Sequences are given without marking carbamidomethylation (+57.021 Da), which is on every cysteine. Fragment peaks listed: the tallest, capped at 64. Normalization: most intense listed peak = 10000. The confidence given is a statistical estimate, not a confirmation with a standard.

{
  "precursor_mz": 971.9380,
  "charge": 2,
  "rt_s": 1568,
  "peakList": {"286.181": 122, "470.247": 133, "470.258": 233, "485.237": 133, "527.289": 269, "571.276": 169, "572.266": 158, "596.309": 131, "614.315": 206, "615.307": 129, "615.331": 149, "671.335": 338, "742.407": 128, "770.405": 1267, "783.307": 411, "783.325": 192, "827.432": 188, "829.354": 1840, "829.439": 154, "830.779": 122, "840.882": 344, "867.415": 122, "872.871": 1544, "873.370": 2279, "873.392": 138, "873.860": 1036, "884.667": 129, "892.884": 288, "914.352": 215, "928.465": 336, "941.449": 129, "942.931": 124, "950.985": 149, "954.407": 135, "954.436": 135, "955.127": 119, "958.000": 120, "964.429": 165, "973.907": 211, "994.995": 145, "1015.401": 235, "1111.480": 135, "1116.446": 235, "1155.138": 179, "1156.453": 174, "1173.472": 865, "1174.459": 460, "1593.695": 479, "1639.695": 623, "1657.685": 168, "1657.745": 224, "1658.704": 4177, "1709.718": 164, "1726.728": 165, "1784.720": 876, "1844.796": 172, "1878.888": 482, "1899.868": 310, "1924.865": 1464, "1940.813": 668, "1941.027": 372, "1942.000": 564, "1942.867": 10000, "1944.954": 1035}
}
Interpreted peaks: 286.181 is b3 | 470.258 is b5 | 485.237 is PSGSGV internal | 527.289 is b6 | 596.309 is b7-H2O | 614.315 is b7 | 671.335 is b8 | 742.407 is a9 | 770.405 is b9 | 783.307 is y7 | 827.432 is b10 | 829.354 is y17^2 | 872.871 is y18^2 | 873.370 is y18^2 13C | 914.352 is y8 | 928.465 is b11 | 1015.401 is y9 | 1116.446 is y10 | 1156.453 is y11-NH3 | 1173.472 is y11 | 1593.695 is y17-CH4SO | 1639.695 is y17-H2O | 1657.685 is y17 | 1726.728 is y18-H2O | 1942.867 is precursor
Assignment: VVSPSGSGVGTTMCM(ox)GNGTK
Match confidence: 90%
Runners-up: VVSPSGSGVGTTM(ox)CMGNGTK (5%)
Formula: C76H131N23O30S3; Calculated mass: 1941.8594 Da; Backbone bonds with an ion: 11 of 19; Species: Chryseobacterium nematophagum

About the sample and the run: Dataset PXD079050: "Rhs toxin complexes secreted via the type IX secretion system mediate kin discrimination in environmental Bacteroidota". The sample is from Chryseobacterium nematophagum. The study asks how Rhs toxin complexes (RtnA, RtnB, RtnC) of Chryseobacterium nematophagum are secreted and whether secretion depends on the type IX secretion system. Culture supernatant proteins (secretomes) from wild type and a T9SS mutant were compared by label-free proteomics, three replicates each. Sample conditions: material: culture supernatant (secreted proteins); genotype: wild type; time: overnight culture; extract: TCA precipitation. Cleavage enzyme: trypsin. Spectra were acquired on timsTOF HT.